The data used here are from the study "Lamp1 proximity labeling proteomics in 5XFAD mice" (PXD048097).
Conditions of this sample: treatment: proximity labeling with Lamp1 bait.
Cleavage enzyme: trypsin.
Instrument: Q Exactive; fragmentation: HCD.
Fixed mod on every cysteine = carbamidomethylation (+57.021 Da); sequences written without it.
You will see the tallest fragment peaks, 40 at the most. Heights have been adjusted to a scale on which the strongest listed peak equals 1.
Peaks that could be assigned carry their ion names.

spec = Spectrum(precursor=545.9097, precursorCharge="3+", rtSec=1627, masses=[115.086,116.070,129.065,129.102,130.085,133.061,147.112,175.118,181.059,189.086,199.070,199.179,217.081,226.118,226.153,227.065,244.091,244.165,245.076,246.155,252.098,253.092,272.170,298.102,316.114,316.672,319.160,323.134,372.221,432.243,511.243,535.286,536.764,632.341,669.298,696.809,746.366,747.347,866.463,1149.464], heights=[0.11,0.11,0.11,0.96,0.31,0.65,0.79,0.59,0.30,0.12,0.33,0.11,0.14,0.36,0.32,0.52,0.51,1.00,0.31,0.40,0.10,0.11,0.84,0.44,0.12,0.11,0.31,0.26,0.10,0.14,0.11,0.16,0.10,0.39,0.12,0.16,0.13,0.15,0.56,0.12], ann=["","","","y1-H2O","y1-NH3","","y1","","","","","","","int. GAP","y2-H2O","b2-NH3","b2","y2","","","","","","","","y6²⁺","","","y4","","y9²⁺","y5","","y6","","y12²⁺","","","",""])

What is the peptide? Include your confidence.
DQDQQHDHPYGAPK [0.99]